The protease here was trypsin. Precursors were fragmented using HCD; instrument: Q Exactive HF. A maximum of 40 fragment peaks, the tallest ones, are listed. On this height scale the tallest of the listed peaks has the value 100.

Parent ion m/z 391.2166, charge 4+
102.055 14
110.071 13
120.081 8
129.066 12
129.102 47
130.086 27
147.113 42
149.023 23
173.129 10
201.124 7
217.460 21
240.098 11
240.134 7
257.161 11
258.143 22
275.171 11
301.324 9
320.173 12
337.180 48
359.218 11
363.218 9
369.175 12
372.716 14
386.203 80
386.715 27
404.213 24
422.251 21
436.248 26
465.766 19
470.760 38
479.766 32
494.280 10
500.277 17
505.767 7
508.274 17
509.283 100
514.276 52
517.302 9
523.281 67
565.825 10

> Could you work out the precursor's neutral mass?
Neutral mass: 1560.837 Da; formula: (m/z − 1.00728) × 4.

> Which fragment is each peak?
{"147.113": "y1", "275.171": "y2", "404.213": "y3", "517.302": "y4", "337.180": "b5^2+", "386.715": "b6^2+", "258.143": "b6^3+", "436.248": "b7^2+", "479.766": "b8^2+", "523.281": "b9^2+", "129.102": "y1-18", "130.086": "y1-17", "257.161": "y2-18", "386.203": "y3-18", "500.277": "y4-17", "470.760": "b8-18^2+", "514.276": "b9-18^2+", "173.129": "SI-28 internal", "201.124": "SI internal", "102.055": "imm(E)"}

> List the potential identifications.
RSSWRVVSSIEQK
Conf.: 99%